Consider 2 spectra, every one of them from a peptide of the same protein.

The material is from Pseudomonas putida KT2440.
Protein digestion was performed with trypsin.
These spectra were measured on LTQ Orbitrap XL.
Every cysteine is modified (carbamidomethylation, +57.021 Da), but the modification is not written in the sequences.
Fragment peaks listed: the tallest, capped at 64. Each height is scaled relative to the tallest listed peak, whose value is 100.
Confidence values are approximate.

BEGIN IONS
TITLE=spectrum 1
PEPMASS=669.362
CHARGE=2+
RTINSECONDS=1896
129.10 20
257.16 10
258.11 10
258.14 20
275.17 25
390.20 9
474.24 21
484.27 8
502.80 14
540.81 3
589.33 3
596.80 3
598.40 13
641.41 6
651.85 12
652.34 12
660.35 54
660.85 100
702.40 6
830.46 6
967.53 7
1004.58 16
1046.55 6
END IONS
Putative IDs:
* QEIHQLAKDQK, probability 99%
Assigned peaks:
129.10 y1-H2O
257.16 y2-H2O
258.11 b2
258.14 y2-NH3
275.17 y2
390.20 y3
484.27 y8 2+
540.81 y9 2+
589.33 y5
596.80 y10-NH3 2+
660.35 precursor-H2O 2+
660.85 precursor-NH3 2+
702.40 y6
830.46 y7
967.53 y8

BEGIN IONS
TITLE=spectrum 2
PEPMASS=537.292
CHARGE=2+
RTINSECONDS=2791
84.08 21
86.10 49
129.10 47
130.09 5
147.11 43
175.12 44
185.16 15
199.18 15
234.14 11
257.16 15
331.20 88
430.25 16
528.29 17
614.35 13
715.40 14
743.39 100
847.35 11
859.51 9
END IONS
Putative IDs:
* RAMALAEPSK, probability 99%
Assigned peaks:
84.08 imm K-NH3
86.10 imm L/I
129.10 y1-H2O
130.09 y1-NH3
147.11 y1
234.14 y2
331.20 y3
528.29 precursor-H2O 2+
614.35 b6
715.40 y7
743.39 b7

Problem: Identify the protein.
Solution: Universal stress protein (PP_2132, Q88L05).

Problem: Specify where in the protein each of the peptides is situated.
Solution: RAMALAEPSK (22-31), QEIHQLAKDQK (94-104).

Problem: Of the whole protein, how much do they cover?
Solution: Coverage = 21/146 residues = 14%.